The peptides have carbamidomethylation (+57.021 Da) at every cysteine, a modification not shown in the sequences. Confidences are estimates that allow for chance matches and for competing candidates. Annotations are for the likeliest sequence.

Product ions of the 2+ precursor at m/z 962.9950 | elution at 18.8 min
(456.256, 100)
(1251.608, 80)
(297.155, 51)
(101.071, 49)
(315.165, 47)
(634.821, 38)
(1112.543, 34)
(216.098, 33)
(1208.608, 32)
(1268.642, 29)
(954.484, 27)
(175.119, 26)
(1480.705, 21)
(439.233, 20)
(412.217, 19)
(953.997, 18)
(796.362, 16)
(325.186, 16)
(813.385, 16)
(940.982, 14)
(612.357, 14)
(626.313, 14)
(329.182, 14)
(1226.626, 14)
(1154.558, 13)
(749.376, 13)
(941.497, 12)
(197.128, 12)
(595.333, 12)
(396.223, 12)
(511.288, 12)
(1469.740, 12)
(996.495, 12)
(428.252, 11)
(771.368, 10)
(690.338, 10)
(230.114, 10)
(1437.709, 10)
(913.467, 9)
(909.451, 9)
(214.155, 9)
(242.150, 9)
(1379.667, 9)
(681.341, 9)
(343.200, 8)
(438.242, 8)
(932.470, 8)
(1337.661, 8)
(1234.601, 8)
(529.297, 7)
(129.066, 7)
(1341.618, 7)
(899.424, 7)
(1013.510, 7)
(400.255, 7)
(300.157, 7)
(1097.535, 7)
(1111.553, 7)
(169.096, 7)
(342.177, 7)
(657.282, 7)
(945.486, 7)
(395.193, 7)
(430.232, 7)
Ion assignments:
mz,ion
175.119,y1
456.256,y4
612.357,y5
1013.510,y9
1268.642,y12
634.821,y12++
749.376,y14++
913.467,y17++
315.165,b3
428.252,b4
529.297,b5
1469.740,b14
342.177,y3-NH3
438.242,y4-H2O
439.233,y4-NH3
595.333,y5-NH3
909.451,y8-NH3
996.495,y9-NH3
1097.535,y10-NH3
1154.558,y11-NH3
1251.608,y12-NH3
626.313,y12-NH3++
1379.667,y13-NH3
690.338,y13-NH3++
1480.705,y14-NH3
169.096,b2-H2O
297.155,b3-H2O
511.288,b5-H2O
400.255,a4
953.997,precursor-H2O++
954.484,precursor-NH3++
214.155,internal QI-CO
216.098,internal SQ
230.114,internal TQ
242.150,internal QI
325.186,internal QIT-H2O
329.182,internal SQI
343.200,internal QIT
430.232,internal SQIT
101.071,immonium Q
Peptide call: VSQITQPGTSGQERPPSR (confident)
Modifications: none
Molecular formula: C79H133N27O29
Precursor mass error: -0.4 ppm
Neutral mass: 1923.975 Da
Order taken from the database: S2-Q3, P7-T9, S10-E13, P15-S17

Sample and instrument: Experimental condition: run type: standard. Fragment ions were generated by HCD. These are synthetic peptides, not a digest.